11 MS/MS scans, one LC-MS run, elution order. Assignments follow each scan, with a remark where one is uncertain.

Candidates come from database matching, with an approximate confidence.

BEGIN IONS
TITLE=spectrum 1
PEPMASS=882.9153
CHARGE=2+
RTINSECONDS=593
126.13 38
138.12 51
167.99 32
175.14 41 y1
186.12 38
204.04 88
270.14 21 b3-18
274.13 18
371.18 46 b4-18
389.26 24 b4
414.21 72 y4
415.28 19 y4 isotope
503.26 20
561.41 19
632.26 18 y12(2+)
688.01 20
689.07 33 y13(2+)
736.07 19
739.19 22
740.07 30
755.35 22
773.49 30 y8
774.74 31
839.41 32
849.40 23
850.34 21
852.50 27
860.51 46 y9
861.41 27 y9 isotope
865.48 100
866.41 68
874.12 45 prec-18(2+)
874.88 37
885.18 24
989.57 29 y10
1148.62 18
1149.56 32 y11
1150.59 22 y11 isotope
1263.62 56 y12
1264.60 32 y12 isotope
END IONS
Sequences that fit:
- DTATLNC(cam)Q(deam)SSGSKPAAR - good
PTMs: carbamidomethylation on C7 and deamidation on Q8
Error: +3.0 ppm
Share of listed intensity explained: 43%
Organism: Homo sapiens
Measured neutral mass: 1763.816 Da

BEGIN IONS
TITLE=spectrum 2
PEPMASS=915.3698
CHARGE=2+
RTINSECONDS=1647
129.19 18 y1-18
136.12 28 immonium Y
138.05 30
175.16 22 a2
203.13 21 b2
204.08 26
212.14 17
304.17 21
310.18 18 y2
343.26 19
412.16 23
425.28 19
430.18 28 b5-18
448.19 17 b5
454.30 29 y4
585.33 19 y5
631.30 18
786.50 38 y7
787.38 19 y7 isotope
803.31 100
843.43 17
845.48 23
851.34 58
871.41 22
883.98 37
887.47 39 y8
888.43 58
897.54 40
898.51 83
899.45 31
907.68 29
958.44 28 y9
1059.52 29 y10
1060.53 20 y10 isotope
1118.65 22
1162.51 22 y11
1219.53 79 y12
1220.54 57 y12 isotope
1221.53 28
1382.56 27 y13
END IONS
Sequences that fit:
- SDSGTYGCTATSNMGSYK - firm
PTMs: none
Error: +0.4 ppm
Share of listed intensity explained: 43%
Organism: Homo sapiens
Measured neutral mass: 1828.725 Da

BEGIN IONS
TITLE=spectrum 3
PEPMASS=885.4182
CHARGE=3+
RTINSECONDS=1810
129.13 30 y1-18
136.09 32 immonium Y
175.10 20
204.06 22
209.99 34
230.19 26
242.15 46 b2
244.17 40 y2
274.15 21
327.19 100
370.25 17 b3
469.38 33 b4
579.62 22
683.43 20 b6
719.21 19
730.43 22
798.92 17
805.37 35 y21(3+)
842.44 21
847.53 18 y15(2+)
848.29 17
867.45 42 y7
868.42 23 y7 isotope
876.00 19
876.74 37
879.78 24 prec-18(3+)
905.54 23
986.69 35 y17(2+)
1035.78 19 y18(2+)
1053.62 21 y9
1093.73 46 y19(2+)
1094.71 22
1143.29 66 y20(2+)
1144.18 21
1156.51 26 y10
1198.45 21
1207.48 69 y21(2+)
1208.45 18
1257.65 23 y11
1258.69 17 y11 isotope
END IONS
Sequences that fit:
- IQKVDVYDEGSYTCSVQTQHEPK - firm
PTMs: none
Error: -0.1 ppm
Share of listed intensity explained: 58%
Organism: Homo sapiens
Measured neutral mass: 2653.233 Da

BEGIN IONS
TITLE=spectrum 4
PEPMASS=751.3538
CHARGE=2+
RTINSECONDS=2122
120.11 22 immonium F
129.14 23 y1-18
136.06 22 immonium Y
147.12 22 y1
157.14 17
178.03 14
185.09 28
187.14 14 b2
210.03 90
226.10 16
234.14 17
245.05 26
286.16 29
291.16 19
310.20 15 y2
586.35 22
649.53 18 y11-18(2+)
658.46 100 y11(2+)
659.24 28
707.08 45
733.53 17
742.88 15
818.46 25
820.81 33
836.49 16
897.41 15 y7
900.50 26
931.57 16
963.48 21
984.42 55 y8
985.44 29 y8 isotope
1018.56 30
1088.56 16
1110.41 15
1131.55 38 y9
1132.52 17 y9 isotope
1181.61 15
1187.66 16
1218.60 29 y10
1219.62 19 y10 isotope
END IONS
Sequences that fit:
- VSPSFSQ(deam)NC(cam)LAYK - tentative
- VSPSFSQN(deam)C(cam)LAYK - speculative
Too few site-determining ions to place the modification firmly.
Organism: Homo sapiens
Measured neutral mass: 1500.693 Da

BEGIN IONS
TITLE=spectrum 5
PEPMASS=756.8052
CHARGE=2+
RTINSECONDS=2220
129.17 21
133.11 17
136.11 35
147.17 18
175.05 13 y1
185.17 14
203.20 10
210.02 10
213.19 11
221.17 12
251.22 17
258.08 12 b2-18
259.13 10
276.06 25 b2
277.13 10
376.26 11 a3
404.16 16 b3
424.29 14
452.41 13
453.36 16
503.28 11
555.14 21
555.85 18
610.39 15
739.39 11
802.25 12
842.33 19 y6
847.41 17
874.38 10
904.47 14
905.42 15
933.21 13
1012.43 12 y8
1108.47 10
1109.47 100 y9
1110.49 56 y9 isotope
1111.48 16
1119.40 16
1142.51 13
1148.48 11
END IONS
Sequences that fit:
- DC(cam)QPGLC(cam)C(cam)AFQ(deam)R - good
PTMs: carbamidomethylation on C2, carbamidomethylation on C7, carbamidomethylation on C8 and deamidation on Q11
Error: +0.2 ppm
Share of listed intensity explained: 37%
Organism: Homo sapiens
Measured neutral mass: 1511.596 Da

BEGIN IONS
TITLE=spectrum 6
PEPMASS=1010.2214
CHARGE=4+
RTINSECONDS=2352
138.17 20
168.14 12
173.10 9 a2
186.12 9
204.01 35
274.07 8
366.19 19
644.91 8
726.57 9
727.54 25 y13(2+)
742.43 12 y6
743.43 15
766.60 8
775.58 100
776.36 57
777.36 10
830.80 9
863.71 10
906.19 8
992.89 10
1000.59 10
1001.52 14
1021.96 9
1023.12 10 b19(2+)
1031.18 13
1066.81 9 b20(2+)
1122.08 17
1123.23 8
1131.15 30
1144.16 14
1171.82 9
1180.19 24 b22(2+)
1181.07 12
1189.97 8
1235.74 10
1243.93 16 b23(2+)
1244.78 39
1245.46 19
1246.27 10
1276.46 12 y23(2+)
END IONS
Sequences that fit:
- SLPMDHPDSSQHGPPFEGQSQVQPPPSQ(deam)EATPLQQEK as its M+1 isotope - tentative
- SLPMDHPDSSQHGPPFEGQ(deam)SQVQPPPSQEATPLQQEK as its M+1 isotope - speculative
Measured neutral mass: 4036.856 Da (M+1 peak)

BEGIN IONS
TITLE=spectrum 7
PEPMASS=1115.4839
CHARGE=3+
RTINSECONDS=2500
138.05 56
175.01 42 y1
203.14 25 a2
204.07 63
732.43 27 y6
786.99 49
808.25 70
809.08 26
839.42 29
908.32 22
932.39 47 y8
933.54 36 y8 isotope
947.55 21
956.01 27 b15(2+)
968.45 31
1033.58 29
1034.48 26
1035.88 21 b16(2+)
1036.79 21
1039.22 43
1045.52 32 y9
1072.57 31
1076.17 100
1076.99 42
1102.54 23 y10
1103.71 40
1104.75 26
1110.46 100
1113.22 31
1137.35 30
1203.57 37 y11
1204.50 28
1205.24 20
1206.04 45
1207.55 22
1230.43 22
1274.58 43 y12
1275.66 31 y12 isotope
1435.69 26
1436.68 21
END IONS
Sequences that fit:
- MVQEQ(deam)C(cam)C(cam)HSQLEELHC(cam)ATGISLANEQDR - speculative
- MVQ(deam)EQC(cam)C(cam)HSQLEELHC(cam)ATGISLANEQDR - speculative
- MVQEQC(cam)C(cam)HSQ(deam)LEELHC(cam)ATGISLANEQDR - speculative
Too few site-determining ions to place the modification firmly.
Measured neutral mass: 3343.430 Da

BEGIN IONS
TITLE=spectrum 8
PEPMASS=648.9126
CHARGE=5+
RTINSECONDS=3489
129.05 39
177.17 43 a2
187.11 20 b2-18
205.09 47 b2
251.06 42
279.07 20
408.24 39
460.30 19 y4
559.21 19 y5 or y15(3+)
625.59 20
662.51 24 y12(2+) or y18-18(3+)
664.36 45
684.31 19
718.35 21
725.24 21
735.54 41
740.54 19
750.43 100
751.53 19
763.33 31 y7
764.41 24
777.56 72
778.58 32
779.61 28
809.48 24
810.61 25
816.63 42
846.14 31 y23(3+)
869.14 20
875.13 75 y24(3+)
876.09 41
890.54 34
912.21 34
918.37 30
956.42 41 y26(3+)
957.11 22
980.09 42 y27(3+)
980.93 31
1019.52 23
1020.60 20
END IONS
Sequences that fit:
- TCVADESAENCDKSLHTLFGDKLCTVATLR - good
PTMs: none
Error: +0.2 ppm
Share of listed intensity explained: 29%
Organism: Homo sapiens
Measured neutral mass: 3239.527 Da

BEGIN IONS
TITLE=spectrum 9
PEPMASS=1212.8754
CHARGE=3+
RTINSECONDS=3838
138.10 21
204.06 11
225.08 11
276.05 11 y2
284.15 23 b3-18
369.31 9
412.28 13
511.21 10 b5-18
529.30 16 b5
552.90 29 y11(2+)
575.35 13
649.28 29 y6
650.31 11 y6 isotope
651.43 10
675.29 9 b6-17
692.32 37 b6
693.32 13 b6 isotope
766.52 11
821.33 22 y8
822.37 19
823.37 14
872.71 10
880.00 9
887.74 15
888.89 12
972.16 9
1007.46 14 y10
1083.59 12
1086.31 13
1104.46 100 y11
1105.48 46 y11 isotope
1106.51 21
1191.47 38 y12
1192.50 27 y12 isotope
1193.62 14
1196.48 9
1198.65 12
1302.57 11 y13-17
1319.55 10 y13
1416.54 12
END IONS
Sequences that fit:
- ADDKVYPGEQYTYMLLATEEQSPGEGDGNCVTR - good
PTMs: none
Error: +0.3 ppm
Share of listed intensity explained: 62%
Organism: Homo sapiens
Measured neutral mass: 3635.604 Da

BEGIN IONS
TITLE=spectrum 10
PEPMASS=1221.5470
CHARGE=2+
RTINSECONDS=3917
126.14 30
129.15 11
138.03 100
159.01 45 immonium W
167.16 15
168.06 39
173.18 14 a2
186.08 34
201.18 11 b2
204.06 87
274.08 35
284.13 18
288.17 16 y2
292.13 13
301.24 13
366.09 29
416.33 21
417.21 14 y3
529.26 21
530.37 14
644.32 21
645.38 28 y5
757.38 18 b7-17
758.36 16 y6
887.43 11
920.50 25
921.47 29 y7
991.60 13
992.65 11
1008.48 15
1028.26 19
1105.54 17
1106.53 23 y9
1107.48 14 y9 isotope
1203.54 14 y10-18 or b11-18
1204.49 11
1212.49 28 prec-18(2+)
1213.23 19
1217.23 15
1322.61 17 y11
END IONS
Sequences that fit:
- SLWNGDTGEC(cam)TDNAYIDIQ(deam)LR - tentative
- SLWNGDTGEC(cam)TDN(deam)AYIDIQLR - speculative
- SLWN(deam)GDTGEC(cam)TDNAYIDIQLR - speculative
Too few site-determining ions to place the modification firmly.
Organism: Homo sapiens
Measured neutral mass: 2441.079 Da

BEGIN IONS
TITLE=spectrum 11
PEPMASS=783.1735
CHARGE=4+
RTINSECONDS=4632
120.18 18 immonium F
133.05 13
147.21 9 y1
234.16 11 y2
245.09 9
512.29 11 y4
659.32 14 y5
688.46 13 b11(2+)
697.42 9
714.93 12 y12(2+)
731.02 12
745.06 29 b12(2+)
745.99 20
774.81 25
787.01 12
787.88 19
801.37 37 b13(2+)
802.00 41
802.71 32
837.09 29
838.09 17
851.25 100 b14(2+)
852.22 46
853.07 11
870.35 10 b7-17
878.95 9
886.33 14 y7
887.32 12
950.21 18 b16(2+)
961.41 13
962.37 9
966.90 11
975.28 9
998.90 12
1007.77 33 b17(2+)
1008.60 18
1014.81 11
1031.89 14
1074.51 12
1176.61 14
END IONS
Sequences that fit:
- TIVRFNRPFLMIIVPTDTQNIFFMSK as its M+1 isotope - fair
- TIVRFNRPFLMIIVPTDTQ(deam)NIFFMSK - speculative
Organism: Homo sapiens
Measured neutral mass: 3128.665 Da (M+1 peak)

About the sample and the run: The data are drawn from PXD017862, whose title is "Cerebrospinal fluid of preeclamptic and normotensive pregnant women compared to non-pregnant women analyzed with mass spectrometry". The sample was obtained from Homo sapiens. Conditions of this sample: material: cerebrospinal fluid. For digestion, trypsin was used. Run on Orbitrap Fusion Lumos, fragmented with HCD. MS2 resolution: low (0.5 m/z tolerance).